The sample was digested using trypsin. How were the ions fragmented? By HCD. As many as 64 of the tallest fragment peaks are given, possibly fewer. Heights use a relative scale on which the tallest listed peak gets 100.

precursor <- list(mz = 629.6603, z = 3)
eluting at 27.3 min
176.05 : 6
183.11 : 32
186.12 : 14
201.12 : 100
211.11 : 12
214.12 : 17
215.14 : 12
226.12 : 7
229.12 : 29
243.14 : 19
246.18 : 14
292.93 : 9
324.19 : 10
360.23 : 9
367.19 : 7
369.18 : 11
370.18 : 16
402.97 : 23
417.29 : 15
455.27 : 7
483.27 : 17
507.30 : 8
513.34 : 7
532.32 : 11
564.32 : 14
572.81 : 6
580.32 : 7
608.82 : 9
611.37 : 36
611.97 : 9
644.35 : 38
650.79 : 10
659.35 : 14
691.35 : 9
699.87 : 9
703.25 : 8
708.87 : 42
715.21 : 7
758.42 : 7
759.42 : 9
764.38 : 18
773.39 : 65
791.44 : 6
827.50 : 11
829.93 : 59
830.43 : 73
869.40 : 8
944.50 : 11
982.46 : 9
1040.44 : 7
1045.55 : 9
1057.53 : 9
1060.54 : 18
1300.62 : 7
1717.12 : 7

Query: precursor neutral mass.
First m/z − 1.00728, then × 3: 1885.959 Da.

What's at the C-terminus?
K (lysine).

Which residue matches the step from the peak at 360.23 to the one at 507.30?
With a residue mass of 147.07, phenylalanine (F) matches the gap of 147.07.

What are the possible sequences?
EVLEEARPGDNIGFNVK
P(correct): 99%

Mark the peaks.
internal NV-CO at 186.12, a2 at 201.12, b2-H2O at 211.11, internal NV at 214.12, internal LE-CO at 215.14, b2 at 229.12, internal LE at 243.14, y2 at 246.18, b3-H2O at 324.19, y3 at 360.23, y4 at 507.30, y5 at 564.32, y11²⁺ at 608.82, y12²⁺ at 644.35, y13-H2O²⁺ at 699.87, y13²⁺ at 708.87, b14²⁺ at 764.38, y14²⁺ at 773.39, y7 at 791.44, y15²⁺ at 829.93, y15²⁺ 13C at 830.43, y10 at 1060.54

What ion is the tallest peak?
The identity of the m/z 201.12 peak is a2: the first 2 residues (EV), charge 1+, minus CO.

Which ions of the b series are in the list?
b2 and b14.

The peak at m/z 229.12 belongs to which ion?
Ion b2 is the peak at m/z 229.12: the first 2 residues (EV), charge 1+.